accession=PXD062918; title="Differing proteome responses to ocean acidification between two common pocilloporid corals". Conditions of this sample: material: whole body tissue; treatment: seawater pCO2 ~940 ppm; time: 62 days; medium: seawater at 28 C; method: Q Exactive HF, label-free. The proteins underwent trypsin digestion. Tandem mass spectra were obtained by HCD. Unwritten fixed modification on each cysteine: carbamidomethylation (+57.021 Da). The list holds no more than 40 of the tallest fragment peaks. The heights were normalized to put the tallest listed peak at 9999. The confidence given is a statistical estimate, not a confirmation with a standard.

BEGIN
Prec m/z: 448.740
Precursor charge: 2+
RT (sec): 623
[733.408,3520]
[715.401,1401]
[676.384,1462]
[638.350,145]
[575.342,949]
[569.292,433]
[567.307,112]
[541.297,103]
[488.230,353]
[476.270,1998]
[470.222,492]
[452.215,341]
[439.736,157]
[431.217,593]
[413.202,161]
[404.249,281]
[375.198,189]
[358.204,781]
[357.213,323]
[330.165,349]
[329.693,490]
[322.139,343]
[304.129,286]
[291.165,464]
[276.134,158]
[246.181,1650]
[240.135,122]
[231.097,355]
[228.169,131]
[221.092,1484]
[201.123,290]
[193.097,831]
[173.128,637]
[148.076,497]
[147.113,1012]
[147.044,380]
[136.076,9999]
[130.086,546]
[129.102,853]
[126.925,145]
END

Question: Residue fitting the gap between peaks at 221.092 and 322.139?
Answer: Gap 101.047: threonine (T), residue mass 101.048.

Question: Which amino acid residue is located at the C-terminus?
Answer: Lysine, written K.

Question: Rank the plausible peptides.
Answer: YGTVTEVK
Est. probability: 99%

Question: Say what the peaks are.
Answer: 147.113 y(1), 246.181 y(2), 476.270 y(4), 575.342 y(5), 676.384 y(6), 733.408 y(7), 221.092 b(2), 322.139 b(3), 129.102 y(1)-H2O, 130.086 y(1)-NH3, 228.169 y(2)-H2O, 357.213 y(3)-H2O, 329.693 y(6)-H2O++, 715.401 y(7)-H2O, 304.129 b(3)-H2O, 193.097 a(2), 439.736 parent-H2O++, 173.128 int(TV-CO), 201.123 int(TV), 231.097 int(TE), 330.165 int(VTE), 136.076 immonium Y

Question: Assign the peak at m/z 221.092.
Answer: m/z 221.092: b(2), the first 2 residues (YG), charge 1+.

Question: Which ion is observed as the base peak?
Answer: Assignment for m/z 136.076: immonium Y, i.e. the immonium ion of tyrosine.

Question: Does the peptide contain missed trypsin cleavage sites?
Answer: There are none.